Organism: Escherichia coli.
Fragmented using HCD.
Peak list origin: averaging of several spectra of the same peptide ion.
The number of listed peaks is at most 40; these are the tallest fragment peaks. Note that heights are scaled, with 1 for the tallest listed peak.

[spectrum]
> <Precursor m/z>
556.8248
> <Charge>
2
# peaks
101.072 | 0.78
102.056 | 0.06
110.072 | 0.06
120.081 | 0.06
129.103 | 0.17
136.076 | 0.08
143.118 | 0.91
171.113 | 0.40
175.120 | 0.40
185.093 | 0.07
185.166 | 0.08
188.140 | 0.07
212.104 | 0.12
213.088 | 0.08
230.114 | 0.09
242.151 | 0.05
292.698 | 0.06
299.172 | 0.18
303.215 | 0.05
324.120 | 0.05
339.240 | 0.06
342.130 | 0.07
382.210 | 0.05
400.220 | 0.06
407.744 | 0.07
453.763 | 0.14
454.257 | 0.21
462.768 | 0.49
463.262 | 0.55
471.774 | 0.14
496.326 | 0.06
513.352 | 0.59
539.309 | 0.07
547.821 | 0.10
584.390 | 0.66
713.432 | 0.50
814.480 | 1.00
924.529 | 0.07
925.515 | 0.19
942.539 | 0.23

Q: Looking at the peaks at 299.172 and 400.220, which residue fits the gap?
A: Spacing 101.048 -> threonine (T), residue mass 101.048.

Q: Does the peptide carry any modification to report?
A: No modification to report.

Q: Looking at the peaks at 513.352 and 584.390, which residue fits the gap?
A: It works out to 71.038, which fits alanine (A) (residue mass 71.037).

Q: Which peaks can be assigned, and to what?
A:
101.072  immonium Q
102.056  immonium E
143.118  a2
171.113  b2
175.120  y1
212.104  internal QT-18
230.114  internal QT
242.151  internal LQ
292.698  y5^2
299.172  b3
303.215  y2
339.240  internal PLK
382.210  b4-18
400.220  b4
407.744  y7^2
462.768  y8-18^2
463.262  y8-17^2
471.774  y8^2
496.326  y4-17
513.352  y4
547.821  parent-18^2
584.390  y5
713.432  y6
814.480  y7
924.529  y8-18
925.515  y8-17
942.539  y8

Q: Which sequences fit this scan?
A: {"GLQTEAPLKR": "near certain, 99%"}